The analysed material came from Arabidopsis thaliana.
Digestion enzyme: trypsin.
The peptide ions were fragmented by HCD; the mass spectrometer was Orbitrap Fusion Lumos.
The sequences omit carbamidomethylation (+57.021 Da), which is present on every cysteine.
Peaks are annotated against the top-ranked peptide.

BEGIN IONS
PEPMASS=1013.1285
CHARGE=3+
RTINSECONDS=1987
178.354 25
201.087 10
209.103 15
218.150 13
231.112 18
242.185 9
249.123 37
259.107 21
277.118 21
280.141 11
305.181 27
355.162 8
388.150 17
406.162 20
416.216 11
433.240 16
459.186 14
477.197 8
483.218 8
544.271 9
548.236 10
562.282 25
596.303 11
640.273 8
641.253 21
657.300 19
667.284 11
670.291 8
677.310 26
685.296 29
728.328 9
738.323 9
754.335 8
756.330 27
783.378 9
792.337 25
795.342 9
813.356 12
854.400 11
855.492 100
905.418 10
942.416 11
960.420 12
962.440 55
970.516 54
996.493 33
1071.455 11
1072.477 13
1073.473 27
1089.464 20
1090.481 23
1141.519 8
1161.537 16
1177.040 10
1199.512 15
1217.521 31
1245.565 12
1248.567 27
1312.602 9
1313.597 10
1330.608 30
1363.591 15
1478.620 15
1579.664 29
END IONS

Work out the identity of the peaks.
218.150: y2 | 305.181: y3 | 433.240: y4 | 562.282: y5 | 677.310: y6 | 792.337: y7 | 905.418: y8 | 962.440: y9 | 1161.537: y11 | 1248.567: y12 | 1363.591: y13 | 1478.620: y14 | 1579.664: y15 | 1141.519: y21++ | 1177.040: y22++ | 1245.565: y23++ | 277.118: b2 | 406.162: b3 | 477.197: b4 | 548.236: b5 | 685.296: b6 | 756.330: b7 | 813.356: b8 | 960.420: b9 | 1089.464: b10 | 1217.521: b11 | 1330.608: b12 | 416.216: y4-NH3 | 544.271: y5-H2O | 1072.477: y10-H2O | 1073.473: y10-NH3 | 259.107: b2-H2O | 388.150: b3-H2O | 459.186: b4-H2O | 667.284: b6-H2O | 738.323: b7-H2O | 795.342: b8-H2O | 942.416: b9-H2O | 1071.455: b10-H2O | 1199.512: b11-H2O | 1312.602: b12-H2O | 249.123: a2 | 657.300: a6 | 201.087: internal-EA | 209.103: internal-AH | 242.185: internal-LK | 280.141: internal-AAH | 1313.597: b12-H2O isotope

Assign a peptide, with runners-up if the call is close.
EFEAAHAGFEQLKTDDSAQGLDDEQSAK (firm, 99%)